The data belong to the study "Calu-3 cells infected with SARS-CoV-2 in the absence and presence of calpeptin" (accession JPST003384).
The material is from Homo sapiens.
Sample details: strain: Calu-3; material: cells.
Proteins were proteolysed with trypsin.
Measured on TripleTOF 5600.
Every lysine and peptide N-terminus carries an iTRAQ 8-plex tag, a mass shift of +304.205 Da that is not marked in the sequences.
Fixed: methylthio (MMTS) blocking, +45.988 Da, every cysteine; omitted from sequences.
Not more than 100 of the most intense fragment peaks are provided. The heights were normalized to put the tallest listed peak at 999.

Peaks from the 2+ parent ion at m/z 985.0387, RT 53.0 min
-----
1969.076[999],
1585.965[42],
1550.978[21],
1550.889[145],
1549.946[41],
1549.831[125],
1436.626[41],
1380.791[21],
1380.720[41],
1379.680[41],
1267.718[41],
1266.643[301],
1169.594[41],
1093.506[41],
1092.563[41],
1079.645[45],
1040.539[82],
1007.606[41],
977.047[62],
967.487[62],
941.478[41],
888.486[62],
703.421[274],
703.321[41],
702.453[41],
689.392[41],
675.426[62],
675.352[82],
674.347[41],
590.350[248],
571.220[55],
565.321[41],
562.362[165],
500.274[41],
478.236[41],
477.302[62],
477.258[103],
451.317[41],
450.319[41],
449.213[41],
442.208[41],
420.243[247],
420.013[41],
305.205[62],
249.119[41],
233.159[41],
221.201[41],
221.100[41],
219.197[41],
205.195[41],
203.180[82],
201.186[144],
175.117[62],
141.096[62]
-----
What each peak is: 175.12 y1 +R; 1040.54 y9; 1169.59 y10 +E; 1266.64 y11 +P; 1549.83 y14 +GLL; 420.24 b1 +D; 477.26 b2 +G; 590.35 b3 +L; 703.42 b4 +L; 449.21 y4-17
Proposed sequence: DGLLPENTFIVGYAR [99%]
Molecular formula: C83[13C]7H141N22[15N]O26
Precursor mass error: +0.3 ppm
Share of listed intensity explained: 32%
Bonds covered: 7 of 14
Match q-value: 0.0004
Species: Homo sapiens
Neutral mass: 1968.063 Da
Order not shown by the fragments: N7-A14